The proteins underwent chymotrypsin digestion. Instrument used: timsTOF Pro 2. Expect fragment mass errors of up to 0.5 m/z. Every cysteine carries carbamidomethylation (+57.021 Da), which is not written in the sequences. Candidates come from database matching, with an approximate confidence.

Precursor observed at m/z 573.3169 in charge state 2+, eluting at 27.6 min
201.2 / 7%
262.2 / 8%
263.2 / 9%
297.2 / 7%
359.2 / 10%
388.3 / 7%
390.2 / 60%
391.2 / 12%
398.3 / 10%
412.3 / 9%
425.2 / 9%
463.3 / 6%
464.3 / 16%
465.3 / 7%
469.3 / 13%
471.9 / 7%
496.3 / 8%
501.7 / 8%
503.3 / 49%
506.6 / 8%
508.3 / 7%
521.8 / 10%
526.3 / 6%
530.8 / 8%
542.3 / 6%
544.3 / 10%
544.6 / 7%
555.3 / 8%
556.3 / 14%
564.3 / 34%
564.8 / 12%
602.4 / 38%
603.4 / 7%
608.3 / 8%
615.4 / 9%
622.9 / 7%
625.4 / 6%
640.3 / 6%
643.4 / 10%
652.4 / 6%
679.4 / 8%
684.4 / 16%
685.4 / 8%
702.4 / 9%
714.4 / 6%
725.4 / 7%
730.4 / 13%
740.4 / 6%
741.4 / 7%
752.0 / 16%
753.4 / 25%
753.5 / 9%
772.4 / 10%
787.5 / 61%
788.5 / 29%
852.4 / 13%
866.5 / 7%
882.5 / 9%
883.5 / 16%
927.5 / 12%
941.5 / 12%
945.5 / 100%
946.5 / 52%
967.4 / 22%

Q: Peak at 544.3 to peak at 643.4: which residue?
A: Spacing 99.1 -> valine (V), residue mass 99.1.

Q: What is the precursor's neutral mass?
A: Multiplying (m/z − 1.00728) by 2 gives a neutral mass of 1144.619 Da.

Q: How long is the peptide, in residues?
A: Residues: 11.

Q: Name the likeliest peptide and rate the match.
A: {"SLGTGQVIKGW": "99%"}

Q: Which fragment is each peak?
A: b2 at 201.2, y2 at 262.2, b4 at 359.2, a5 at 388.3, y3 at 390.2, y3 iso1 at 391.2, b5-H2O at 398.3, y4 at 503.3, b6-H2O at 526.3, b6 at 544.3, p-H2O²⁺ at 564.3, y5 at 602.4, y5 iso1 at 603.4, a7 at 615.4, b7-H2O at 625.4, b7 at 643.4, y6 at 730.4, y7 at 787.5, y7 iso1 at 788.5, b9-H2O at 866.5, y9-H2O at 927.5, b10 at 941.5, y9 at 945.5, y9 iso1 at 946.5

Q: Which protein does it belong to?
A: Peptidyl-prolyl cis-trans isomerase FKBP2 (FKBP2, P26885), residues 79 to 89.

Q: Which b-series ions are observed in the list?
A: b2, b4, b6, b7 and b10.